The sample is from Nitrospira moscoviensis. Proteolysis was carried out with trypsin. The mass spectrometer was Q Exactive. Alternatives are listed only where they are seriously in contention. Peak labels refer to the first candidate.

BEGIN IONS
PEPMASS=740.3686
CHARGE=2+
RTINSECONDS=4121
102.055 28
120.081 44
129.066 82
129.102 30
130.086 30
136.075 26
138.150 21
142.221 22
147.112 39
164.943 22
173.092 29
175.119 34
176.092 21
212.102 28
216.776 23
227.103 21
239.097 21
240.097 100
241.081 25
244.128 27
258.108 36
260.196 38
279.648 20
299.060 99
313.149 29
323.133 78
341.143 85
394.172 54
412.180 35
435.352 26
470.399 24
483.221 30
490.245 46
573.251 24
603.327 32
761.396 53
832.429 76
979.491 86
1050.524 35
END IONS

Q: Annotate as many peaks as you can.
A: 147.112 is y1+ +K, 260.196 is y2+ +L, 490.245 is y4+ +DD, 603.327 is y5+ +I, 761.396 is y7+ +SA, 832.429 is y8+ +A, 979.491 is y9+ +F, 1050.524 is y10+ +A, 258.108 is b2+ +EQ, 129.102 is y1-H2O+, 130.086 is y1-NH3+, 240.097 is b2-H2O+, 241.081 is b2-NH3+, 341.143 is b3-H2O+, 412.180 is b4-H2O+, 483.221 is b5-H2O+, 102.055 is a1+, 173.092 is internal TA, 244.128 is internal TAA, 120.081 is F immonium

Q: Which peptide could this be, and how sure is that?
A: EQTAAFASAIDDLK, probability 0.99

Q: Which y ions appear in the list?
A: y1, y2, y4, y5, y7, y8, y9 and y10.

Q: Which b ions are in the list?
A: b2.